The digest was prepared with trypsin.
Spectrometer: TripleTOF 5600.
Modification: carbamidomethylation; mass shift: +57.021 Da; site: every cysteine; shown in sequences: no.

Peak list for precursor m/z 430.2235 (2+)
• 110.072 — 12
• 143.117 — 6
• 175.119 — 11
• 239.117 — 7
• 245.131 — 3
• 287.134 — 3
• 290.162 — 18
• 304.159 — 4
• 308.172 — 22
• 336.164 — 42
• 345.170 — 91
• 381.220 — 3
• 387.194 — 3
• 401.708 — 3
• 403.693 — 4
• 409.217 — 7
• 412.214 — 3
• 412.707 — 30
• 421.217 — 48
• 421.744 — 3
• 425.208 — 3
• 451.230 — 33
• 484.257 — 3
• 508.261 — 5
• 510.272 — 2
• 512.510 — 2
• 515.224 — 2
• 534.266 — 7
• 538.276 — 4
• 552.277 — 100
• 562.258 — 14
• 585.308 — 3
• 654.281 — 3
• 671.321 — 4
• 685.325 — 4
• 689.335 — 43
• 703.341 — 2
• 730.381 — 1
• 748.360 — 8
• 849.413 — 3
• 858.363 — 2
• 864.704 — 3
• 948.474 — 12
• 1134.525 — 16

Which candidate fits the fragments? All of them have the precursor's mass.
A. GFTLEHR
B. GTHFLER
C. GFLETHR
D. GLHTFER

Answer: D

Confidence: 99%
Matched peaks: 110.07 -> H immonium, 143.12 -> a2, 175.12 -> y1, 287.13 -> y2-NH3, 290.16 -> b3-H2O, 304.16 -> y2, 308.17 -> b3, 336.16 -> y5-H2O++, 345.17 -> y5++, 401.71 -> y6++, 409.22 -> b4, 421.22 -> prec-H2O++, 451.23 -> y3, 515.22 -> HTFE internal, 534.27 -> y4-H2O, 538.28 -> b5-H2O, 552.28 -> y4, 671.32 -> y5-H2O, 685.33 -> b6, 689.34 -> y5